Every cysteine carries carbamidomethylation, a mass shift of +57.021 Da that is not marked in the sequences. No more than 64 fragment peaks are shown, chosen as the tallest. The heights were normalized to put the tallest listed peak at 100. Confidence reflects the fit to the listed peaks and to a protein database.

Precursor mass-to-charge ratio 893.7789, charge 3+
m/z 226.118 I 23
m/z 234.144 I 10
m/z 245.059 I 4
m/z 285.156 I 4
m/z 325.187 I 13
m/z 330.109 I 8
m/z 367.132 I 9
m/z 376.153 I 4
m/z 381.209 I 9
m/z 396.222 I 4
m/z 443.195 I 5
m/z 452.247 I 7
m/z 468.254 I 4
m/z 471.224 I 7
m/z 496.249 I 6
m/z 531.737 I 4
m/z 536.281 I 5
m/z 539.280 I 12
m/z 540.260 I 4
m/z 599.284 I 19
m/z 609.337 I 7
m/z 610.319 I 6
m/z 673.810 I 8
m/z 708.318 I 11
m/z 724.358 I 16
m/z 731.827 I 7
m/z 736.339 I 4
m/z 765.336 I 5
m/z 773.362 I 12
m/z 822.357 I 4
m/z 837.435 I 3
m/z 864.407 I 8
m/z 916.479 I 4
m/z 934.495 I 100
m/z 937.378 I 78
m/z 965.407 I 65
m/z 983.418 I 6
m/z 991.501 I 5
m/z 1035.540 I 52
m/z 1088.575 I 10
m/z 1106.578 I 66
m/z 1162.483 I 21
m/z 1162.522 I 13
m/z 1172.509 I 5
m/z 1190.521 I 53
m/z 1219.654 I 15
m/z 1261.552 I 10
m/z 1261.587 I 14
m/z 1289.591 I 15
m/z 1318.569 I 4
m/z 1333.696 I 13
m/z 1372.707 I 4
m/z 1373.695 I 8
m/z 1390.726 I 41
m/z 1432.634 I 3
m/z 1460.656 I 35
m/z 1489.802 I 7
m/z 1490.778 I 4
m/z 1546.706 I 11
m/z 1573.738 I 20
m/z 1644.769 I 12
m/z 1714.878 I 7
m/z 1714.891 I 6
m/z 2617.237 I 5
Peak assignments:
| m/z | ion |
|---|---|
| 234.144 | y2 +SK |
| 381.209 | y3 +F |
| 452.247 | y4 +A |
| 539.280 | y5 +S |
| 610.319 | y6 +A |
| 724.358 | y7 +N |
| 837.435 | y8 +I |
| 934.495 | y9 +P |
| 1035.540 | y10 +T |
| 1106.578 | y11 +A |
| 1219.654 | y12 +L |
| 1333.696 | y13 +N |
| 1390.726 | y14 +G |
| 1489.802 | y15 +V |
| 1714.891 | y17 +PQ |
| 245.059 | b2 +M[Oxidation]D[Dehydrated] |
| 471.224 | b4 +II |
| 599.284 | b5 +Q |
| 736.339 | b6 +H |
| 965.407 | b9 +GGD |
| 531.737 | b10^2+ +P |
| 1190.521 | b11 +Q |
| 1289.591 | b12 +V |
| 673.810 | b13^2+ +G |
| 1460.656 | b14 +N |
| 1573.738 | b15 +L |
| 1644.769 | b16 +A |
| 916.479 | y9-H2O |
| 1088.575 | y11-H2O |
| 1372.707 | y14-H2O |
| 1373.695 | y14-NH3 |
| 1172.509 | b11-H2O |
| 864.407 | b17-H2O^2+ |
| 1162.522 | a11 |
| 1261.587 | a12 |
| 226.118 | internal PQ |
| 285.156 | internal QVG |
| 325.187 | internal PQV |
| 367.132 | internal HGGD |
| 396.222 | internal PINA |
| 496.249 | internal PQVGN |
Suggested sequence: M[Oxidation]D[Dehydrated]IIQHGGDPQVGNLATPINASAFSK (85%)
Mods: oxidation on M1 and dehydration on D2
Bonds covered: 20 of 25
From protein: Photosystem I reaction center subunit XI (psaL, Q54753)
Position in protein: 1-26

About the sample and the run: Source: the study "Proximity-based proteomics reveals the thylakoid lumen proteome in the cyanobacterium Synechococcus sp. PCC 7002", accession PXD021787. The study covers Synechococcus sp. and Picosynechococcus sp. PCC 7002. APEX2 proximity labelling was used to map the thylakoid lumen proteome of the cyanobacterium Synechococcus sp. PCC 7002. Biotinylated proteins from cells expressing lumen-targeted PsbU-APEX2 were compared with those from cells expressing cytoplasmic GFP-APEX2 (two independent samples each) by label-free proteomics. Sample conditions: strain: PCC 7002; material: cells; medium: A+ medium, 37 °C, continuous light; treatment: biotin-phenol 2.5 mM 30 min then H2O2 10 mM 1 min (APEX2 labelling); extract: streptavidin enrichment of biotinylated proteins, on-bead trypsin digest. The peptides come from proteins digested with trypsin. Instrument | Q Exactive HF-X. Fragment m/z values are singly charged equivalents where a charge could be assigned, and as recorded otherwise.